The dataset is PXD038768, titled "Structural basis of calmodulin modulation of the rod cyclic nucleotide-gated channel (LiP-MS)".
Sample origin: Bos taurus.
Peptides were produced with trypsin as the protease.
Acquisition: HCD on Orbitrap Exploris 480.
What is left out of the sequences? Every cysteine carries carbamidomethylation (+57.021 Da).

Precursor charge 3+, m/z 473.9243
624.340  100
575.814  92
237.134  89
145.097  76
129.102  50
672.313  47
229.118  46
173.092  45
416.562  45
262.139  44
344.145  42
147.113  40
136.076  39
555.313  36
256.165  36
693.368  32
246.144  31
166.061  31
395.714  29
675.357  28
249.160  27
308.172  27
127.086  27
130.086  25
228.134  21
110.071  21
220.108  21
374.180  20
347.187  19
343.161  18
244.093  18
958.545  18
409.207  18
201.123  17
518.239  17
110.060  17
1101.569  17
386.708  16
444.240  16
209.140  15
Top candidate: ATPPRPSGTPPVDK
Est. probability: 90%
Modified residues: none; Monoisotopic mass: 1418.7518 Da; Cleavages seen: 5 of 13; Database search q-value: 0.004; Source protein: Microtubule-associated protein 4 (MAP4, P36225); Location: 839-852; Protein's organism: Bos taurus; Observed mass: 1418.751 Da; Peptide ends: one end was not made by the enzyme; Order taken from the database: A1-T2, P4-T9, P10-V12
Labelled peaks:
147.11  y1
262.14  y2
555.31  y5
575.81  y11(2+)
624.34  y12(2+)
416.56  y12(3+)
173.09  b2
129.10  y1-H2O
130.09  y1-NH3
145.10  a2
343.16  internal PSGT
409.21  internal PPVD